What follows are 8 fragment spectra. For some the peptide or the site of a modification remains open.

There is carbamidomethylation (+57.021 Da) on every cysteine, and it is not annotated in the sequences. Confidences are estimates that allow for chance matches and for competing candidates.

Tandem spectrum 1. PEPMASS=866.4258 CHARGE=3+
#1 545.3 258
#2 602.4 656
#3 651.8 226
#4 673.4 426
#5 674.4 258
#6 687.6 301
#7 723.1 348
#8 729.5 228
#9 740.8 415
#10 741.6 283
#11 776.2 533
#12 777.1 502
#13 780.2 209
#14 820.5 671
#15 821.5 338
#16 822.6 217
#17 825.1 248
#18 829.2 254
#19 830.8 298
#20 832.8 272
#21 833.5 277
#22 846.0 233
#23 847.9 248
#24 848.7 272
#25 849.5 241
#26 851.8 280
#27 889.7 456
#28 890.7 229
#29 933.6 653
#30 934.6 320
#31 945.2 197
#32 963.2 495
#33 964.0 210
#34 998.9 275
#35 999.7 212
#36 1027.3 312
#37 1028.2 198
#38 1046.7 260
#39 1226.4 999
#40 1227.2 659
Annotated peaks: y5 at 545.3, y6 +G at 602.4, y7 +A at 673.4, y8 +M(ox) at 820.5, y9 +L at 933.6, y10 +L at 1046.7, b7 at 729.5, b13++ at 740.8, b14++ +A at 776.2, b15++ +L at 832.8, b16++ +L at 889.7, b17++ +M(ox) at 963.2, b18++ +A at 998.9, b19++ +G at 1027.3, b23++ at 1226.4, y8 isotope at 821.5, y9 isotope at 934.6
Best candidate: FP(ox)DPAANPYLCFAALLM(ox)AGLDGIK
Match probability: 0.15
Lower-ranked matches: FPDP(ox)AANPYLCFAALLM(ox)AGLDGIK (0.15)
Measured neutral mass: 2596.256 Da

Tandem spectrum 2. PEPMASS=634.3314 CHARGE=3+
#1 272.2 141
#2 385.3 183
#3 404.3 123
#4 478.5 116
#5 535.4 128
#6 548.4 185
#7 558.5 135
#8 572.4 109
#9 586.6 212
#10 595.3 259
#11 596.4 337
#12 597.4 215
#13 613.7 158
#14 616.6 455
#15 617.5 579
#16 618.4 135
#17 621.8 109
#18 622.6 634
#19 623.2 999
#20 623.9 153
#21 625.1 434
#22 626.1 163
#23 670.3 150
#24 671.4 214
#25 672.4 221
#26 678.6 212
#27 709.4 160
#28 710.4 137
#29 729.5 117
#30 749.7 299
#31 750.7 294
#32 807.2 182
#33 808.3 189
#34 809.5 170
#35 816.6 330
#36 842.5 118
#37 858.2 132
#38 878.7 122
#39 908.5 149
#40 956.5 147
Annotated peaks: y5 at 616.6, y10++ at 558.5, b5 at 572.4, b9 at 956.5, y3-H2O at 385.3, y6 or y13++ at 729.5
Best candidate: Q(deam)INSQTLGLDTLNVQQK
Match probability: 0.20
Lower-ranked matches: QIN(deam)SQTLGLDTLNVQQK (0.10); QINSQ(deam)TLGLDTLNVQQK (0.10); QINSQTLGLDTLNVQQ(deam)K (0.05)
Measured neutral mass: 1899.972 Da

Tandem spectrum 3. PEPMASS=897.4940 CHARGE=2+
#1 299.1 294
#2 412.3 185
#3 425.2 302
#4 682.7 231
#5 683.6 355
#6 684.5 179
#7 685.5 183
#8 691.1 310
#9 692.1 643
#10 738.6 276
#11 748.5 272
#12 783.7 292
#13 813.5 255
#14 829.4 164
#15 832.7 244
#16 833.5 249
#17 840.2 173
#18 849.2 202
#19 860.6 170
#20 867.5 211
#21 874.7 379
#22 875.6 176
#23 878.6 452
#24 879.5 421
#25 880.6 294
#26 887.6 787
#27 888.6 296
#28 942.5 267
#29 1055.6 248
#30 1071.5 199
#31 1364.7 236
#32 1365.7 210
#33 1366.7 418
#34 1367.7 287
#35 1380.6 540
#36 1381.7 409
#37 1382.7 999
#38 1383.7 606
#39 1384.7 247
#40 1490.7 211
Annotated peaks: none
Best candidate: not identified
Measured neutral mass: 1792.973 Da

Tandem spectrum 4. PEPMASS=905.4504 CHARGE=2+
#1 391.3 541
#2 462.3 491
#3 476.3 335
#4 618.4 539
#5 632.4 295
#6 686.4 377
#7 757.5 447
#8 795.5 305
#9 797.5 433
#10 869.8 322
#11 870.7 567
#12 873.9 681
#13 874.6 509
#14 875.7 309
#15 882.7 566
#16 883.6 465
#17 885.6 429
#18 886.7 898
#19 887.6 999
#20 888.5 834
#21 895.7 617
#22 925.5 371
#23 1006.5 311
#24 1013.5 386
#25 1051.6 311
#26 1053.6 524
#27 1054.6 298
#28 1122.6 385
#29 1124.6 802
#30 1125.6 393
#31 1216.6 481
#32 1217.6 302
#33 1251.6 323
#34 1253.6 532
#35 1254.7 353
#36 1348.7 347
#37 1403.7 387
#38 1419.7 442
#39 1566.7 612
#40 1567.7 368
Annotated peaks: none
Best candidate: no peptide assigned
Measured neutral mass: 1808.886 Da

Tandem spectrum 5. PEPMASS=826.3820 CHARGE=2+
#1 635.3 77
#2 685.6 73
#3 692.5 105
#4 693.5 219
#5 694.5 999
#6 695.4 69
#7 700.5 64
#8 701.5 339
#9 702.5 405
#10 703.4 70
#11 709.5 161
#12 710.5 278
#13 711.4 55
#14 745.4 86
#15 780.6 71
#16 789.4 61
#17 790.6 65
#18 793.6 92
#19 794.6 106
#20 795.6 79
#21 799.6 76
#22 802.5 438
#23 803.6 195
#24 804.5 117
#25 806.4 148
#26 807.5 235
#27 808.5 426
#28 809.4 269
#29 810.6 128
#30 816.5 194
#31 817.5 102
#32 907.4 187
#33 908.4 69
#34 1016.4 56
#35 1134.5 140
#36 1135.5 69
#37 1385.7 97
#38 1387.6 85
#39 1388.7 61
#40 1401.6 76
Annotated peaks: y6 at 635.3, y8 +GN at 806.4, y9 +T at 907.4, y11 +NL at 1134.5, y14 +PGV at 1387.6, y14++ at 694.5, b7 at 745.4, y8-NH3 at 789.4, y9 isotope at 908.4, y11 isotope at 1135.5, y14 isotope at 1388.7
Best candidate: TM(diox)PGVNLTGNSTSGQR
Match probability: 0.40
Measured neutral mass: 1650.749 Da

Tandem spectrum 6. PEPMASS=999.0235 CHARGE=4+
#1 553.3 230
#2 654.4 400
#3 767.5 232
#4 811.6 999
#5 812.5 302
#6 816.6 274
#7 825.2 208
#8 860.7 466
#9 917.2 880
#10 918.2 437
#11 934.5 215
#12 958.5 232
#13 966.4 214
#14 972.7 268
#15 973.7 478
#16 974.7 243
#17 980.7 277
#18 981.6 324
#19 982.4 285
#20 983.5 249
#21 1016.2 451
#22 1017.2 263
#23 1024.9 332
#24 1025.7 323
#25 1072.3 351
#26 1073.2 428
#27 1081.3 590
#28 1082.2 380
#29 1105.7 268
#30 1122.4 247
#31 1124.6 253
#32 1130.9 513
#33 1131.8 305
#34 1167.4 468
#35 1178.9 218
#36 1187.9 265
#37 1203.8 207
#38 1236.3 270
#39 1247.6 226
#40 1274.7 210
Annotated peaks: y5 at 553.3, y6 +T at 654.4, y7 +L at 767.5, y9 +AQ at 966.4, y15++ at 825.2, y16++ +A at 860.7, y21++ at 1130.9, b21++ at 1024.9, b19++ or y17++ at 917.2, y18++ or b20++ at 973.7, y20++ or b22++ at 1081.3
Best candidate: QEAALGAGAAHS(-h2o)EALNFIVNTILAQKPELSAQLTAIGHR
Match probability: 0.10
Lower-ranked matches: QE(-h2o)AALGAGAAHSEALNFIVNTILAQKPELSAQLTAIGHR (0.10); QEAALGAGAAHSE(-h2o)ALNFIVNTILAQKPELSAQLTAIGHR (0.10); QEAALGAGAAHSEALNFIVNT(-h2o)ILAQKPELSAQLTAIGHR (0.10)
Measured neutral mass: 3992.065 Da

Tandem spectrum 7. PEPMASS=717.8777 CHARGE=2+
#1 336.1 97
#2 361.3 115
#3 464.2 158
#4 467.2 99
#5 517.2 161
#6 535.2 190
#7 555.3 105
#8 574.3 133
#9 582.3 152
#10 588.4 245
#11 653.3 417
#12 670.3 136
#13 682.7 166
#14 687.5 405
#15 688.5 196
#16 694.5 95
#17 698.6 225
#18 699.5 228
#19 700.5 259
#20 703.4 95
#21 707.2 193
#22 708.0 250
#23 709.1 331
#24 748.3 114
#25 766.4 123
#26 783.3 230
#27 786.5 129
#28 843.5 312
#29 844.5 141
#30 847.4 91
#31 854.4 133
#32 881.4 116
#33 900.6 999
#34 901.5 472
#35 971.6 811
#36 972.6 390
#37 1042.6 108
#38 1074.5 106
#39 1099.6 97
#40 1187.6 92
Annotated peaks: y3 +ITK at 361.3, y5 +NI at 588.4, y6 +V at 687.5, y7 +V at 786.5, y8 +G at 843.5, y9 +G at 900.6, y10 +A at 971.6, y11 +A at 1042.6, y12 +G at 1099.6, b3 +YGS(fo) at 336.1, b5 +GA at 464.2, b6 +A at 535.2, b9 +GGV at 748.3, b10 +V at 847.4, b12 +NI at 1074.5, b13 +I at 1187.6, b6-H2O at 517.2, b7-H2O at 574.3, precursor-H2O++ at 709.1, y6 isotope at 688.5, y8 isotope at 844.5, y9 isotope at 901.5, y10 isotope at 972.6
Best candidate: YGS(fo)GAAGGVVNIITK
Match probability: 0.60
Lower-ranked matches: (fo)-YGSGAAGGVVNIITK (0.25)
Measured neutral mass: 1433.741 Da

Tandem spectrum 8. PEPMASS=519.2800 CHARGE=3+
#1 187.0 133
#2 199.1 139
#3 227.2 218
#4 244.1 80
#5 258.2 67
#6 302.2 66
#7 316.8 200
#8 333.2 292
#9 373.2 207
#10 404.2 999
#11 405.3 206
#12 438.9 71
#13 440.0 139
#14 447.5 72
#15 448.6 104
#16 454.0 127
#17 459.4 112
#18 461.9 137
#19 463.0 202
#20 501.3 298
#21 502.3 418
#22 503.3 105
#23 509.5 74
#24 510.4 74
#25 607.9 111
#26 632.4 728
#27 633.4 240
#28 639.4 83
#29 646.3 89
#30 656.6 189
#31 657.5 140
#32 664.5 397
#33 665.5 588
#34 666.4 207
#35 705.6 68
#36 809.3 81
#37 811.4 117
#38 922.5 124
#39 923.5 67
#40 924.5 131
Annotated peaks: y3 +GEK at 333.2, y4 +A at 404.2, y6 +LD at 632.4, y6++ at 316.8, y7++ +L at 373.2, y9++ +DG at 459.4, y12++ +PW(ox)I at 665.5, b2 +LL at 227.2, b5 +PW(ox)I at 639.4, b7 +DG at 811.4, b8 +L at 924.5, b8++ at 463.0, b13++ at 705.6, y2-H2O at 258.2, y5-H2O at 501.3, y5-NH3 at 502.3, y11-H2O++ at 607.9, y12-H2O++ at 656.6, b8-H2O++ at 454.0, a2 at 199.1, y4 isotope at 405.3, y5-NH3 isotope at 503.3, y6 isotope at 633.4
Best candidate: LLPW(ox)IDGLLDAGEK
Match probability: 0.25
Lower-ranked matches: LLP(ox)WIDGLLDAGEK (0.15)
Measured neutral mass: 1554.818 Da

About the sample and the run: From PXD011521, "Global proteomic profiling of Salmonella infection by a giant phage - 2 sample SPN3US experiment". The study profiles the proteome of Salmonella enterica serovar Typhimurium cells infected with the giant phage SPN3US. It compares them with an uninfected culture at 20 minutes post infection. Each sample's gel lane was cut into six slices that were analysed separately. The sample was digested using trypsin. MS instrument: LTQ Orbitrap Velos. Fragment m/z values are accurate only to about 0.5.